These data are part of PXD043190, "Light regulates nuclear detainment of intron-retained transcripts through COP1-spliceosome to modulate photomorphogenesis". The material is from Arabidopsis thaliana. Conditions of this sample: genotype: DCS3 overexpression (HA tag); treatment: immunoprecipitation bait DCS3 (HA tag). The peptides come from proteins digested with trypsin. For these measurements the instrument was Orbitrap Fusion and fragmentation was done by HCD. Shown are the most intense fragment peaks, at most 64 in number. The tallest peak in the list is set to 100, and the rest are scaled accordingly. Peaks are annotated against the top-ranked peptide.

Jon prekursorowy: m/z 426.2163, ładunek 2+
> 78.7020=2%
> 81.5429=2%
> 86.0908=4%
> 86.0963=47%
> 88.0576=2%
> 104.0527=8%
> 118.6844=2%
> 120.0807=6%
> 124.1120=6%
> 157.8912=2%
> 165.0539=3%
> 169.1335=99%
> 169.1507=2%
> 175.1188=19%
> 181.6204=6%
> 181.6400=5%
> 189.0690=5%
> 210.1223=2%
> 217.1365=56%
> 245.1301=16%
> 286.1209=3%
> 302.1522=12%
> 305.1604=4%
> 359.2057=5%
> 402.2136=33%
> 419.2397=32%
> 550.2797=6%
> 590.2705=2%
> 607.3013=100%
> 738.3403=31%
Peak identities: {"y1 +R": 175.1188, "y3 +PF": 419.2397, "y4 +M": 550.2797, "y5 +G": 607.3013, "y6 +M": 738.3403, "b2 +LM": 245.1301, "b3 +G": 302.1522, "y2-NH3": 305.1604, "y3-NH3": 402.2136, "y5-NH3": 590.2705, "a2": 217.1365, "MG internal": 189.0690, "GMP internal": 286.1209, "Imm-L/I": 86.0963, "Imm-M": 104.0527, "Imm-F": 120.0807}
Top hit: LMGMPFR (confidence 99%)
Molecular formula: C38H62N10O8S2; Calculated mass: 850.4194 Da; Mass error: -1.5 ppm; Protein match: Large ribosomal subunit protein uL5c (RPL5, O04603); Protein positions: 227-233; Organism: Arabidopsis thaliana; Measured neutral mass: 850.418 Da